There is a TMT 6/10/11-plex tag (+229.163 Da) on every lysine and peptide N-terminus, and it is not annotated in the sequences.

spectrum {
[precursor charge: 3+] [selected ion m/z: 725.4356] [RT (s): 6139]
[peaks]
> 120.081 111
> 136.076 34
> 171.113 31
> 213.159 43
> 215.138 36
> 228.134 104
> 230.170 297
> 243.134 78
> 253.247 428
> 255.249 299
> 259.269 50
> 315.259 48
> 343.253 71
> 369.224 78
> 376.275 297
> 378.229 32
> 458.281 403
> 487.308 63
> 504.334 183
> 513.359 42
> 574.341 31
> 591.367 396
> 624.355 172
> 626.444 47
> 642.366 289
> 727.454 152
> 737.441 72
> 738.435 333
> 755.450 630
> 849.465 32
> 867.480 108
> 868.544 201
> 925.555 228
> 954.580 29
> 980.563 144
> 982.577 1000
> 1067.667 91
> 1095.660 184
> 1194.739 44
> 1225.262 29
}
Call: IDPSILGGLVLEFSQK
Assignment confidence: 99%
Modifications: only the fixed ones; Chemical formula: C95[13C]8H170N20[15N]2O28; Monoisotopic mass: 2173.2764 Da; Mass error: +3.9 ppm; Intensity explained: 82%; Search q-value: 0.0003; Neutral mass: 2173.285 Da; Residues the ladder does not order: P3-S4, L6-G7
Peak identities: {"982.577": "b8", "755.450": "b5", "458.281": "b2", "591.367": "y3", "738.435": "y4", "230.170": "whole tag", "376.275": "y1", "642.366": "b4", "925.555": "b7", "1095.660": "b9", "504.334": "y2", "624.355": "b4-H2O", "727.454": "a5", "980.563": "y6", "120.081": "imm F", "867.480": "y5", "228.134": "internal-LGG", "1067.667": "a9", "243.134": "internal-LE", "737.441": "b5-H2O", "343.253": "b1", "487.308": "y2-NH3", "315.259": "a1", "1194.739": "b10", "213.159": "internal-LV", "215.138": "internal-LE-CO", "849.465": "y5-H2O", "171.113": "internal-LG", "574.341": "y3-NH3", "954.580": "a8"}

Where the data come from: Organism: Lathyrus oleraceus subsp. oleraceus. Sample conditions: material: seed protein isolate. The protein sample was treated with trypsin for digestion. What were the spectra measured on? Q Exactive.